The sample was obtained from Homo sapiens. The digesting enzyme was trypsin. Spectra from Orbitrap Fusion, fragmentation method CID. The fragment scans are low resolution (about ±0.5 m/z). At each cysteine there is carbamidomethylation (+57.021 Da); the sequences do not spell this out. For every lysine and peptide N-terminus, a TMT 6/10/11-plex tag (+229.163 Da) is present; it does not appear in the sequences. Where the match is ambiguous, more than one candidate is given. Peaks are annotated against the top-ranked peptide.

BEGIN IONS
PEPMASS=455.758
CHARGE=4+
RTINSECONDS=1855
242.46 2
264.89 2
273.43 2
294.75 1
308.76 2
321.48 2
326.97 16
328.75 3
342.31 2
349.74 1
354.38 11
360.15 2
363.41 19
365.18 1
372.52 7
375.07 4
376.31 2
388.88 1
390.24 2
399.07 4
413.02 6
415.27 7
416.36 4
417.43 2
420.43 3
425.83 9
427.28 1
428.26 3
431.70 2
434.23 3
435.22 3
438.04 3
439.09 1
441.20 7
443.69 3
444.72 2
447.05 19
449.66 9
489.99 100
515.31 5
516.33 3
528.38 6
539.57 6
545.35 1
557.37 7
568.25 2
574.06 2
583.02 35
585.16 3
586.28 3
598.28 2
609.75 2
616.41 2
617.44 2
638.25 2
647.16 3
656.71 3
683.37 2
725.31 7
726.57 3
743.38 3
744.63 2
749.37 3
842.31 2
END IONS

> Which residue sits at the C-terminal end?
Arginine, i.e. R.

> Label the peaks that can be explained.
428.26 = y3 +RPR, 515.31 = y4 +S, 441.20 = y8²⁺, 489.99 = y9²⁺ +P, 326.97 = y9³⁺, 583.02 = y11²⁺ +SV, 415.27 = b2 +AN, 528.38 = b3 +L, 743.38 = b5 +QS, 425.83 = y12-H2O³⁺

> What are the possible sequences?
ANLQSVPHASASRPR [confident]

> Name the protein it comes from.
Apolipoprotein L1 (APOL1, O14791), residues 291 to 305.

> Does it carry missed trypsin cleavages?
Missed sites: 0.

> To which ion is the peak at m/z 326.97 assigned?
mz=326.97; ion=y9³⁺; description=the last 9 residues (PHASASRPR), charge 3+